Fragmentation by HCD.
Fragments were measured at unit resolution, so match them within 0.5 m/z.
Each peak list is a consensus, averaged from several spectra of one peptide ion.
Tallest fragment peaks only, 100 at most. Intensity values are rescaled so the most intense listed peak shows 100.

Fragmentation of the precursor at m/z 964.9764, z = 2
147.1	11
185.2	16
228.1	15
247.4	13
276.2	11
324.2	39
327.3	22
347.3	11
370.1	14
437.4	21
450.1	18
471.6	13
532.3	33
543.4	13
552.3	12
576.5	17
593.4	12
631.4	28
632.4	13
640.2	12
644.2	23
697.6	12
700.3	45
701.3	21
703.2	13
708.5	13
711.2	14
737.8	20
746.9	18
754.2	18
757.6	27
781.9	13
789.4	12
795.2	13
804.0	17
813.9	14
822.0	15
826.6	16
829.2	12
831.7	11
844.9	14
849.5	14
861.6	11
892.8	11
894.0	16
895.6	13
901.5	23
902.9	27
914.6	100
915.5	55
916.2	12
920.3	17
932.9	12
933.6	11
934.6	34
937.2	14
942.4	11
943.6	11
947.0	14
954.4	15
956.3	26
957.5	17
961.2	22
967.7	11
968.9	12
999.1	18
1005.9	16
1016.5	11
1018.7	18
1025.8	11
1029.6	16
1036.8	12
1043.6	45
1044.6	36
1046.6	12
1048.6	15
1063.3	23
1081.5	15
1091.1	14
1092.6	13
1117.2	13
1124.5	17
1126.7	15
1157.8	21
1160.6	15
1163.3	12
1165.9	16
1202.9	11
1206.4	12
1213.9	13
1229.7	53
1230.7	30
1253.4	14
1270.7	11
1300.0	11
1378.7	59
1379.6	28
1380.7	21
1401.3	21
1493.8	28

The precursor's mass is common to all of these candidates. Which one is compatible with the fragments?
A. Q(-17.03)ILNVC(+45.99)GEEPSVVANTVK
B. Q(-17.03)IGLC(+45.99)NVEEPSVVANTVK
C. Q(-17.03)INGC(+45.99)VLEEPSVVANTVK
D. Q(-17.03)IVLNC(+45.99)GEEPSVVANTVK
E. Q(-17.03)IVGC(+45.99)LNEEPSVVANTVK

D, sequence Q(-17.03)IVLNC(+45.99)GEEPSVVANTVK.

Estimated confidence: high
Peak identities: 914.6 [y9], 1378.7 [y13], 915.5 [y9 iso1], 1229.7 [y12], 1043.6 [y10], 700.3 [b6], 324.2 [b3], 1044.6 [y10 iso1], 532.3 [y5], 1230.7 [y12 iso1], 631.4 [y6], 701.3 [b6 iso1], 437.4 [b4], 746.9 [y14++], 632.4 [y6 iso1], 147.1 [y1], 347.3 [y3]